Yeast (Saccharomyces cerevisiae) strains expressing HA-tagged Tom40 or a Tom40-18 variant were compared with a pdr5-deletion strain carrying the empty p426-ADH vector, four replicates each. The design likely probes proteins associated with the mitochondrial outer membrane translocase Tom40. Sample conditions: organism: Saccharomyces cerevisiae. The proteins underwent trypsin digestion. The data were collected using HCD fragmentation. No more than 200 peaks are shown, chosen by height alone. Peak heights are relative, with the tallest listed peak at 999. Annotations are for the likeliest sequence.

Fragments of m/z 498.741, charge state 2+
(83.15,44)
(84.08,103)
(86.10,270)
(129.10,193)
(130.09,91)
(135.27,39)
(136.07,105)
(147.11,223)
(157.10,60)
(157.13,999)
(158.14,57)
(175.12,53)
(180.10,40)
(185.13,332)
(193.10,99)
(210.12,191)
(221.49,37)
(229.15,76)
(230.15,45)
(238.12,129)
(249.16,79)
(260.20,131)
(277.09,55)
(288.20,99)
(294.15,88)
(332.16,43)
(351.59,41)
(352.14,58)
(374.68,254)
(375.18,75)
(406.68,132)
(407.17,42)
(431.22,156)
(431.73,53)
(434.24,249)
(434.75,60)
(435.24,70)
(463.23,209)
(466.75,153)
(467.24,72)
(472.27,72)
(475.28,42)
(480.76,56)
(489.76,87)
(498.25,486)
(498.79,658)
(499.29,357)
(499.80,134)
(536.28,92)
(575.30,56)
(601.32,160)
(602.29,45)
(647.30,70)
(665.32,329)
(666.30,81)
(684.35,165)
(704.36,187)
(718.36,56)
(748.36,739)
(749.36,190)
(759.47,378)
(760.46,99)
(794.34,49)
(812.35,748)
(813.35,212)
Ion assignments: 147.11 (y1 +K) | 260.20 (y2 +L) | 536.28 (y4 +M[+15.9949]E) | 665.32 (y5 +E) | 812.35 (y6 +M[+15.9949]) | 406.68 (y6 2+) | 463.23 (y7 2+ +L) | 185.13 (b2 +AL) | 332.16 (b3 +M[+15.9949]) | 129.10 (y1-H2O) | 130.09 (y1-NH3) | 601.32 (y5-CH4SO) | 647.30 (y5-H2O) | 748.36 (y6-CH4SO) | 794.34 (y6-H2O) | 374.68 (y6-CH4SO 2+) | 431.22 (y7-CH4SO 2+) | 157.13 (a2) | 277.09 (internal M[+15.9949]E) | 84.08 (imm K-NH3) | 86.10 (imm L/I) | 158.14 (a2 13C) | 375.18 (y6-CH4SO 2+ 13C) | 749.36 (y6-CH4SO 13C) | 813.35 (y6 13C)
Peptide: ALM[+15.9949]EM[+15.9949]ELK (very high, 99%)
Cleavages seen: 6 of 7; Precursor neutral mass: 995.467 Da; Residues whose order the peaks leave open: M5-E6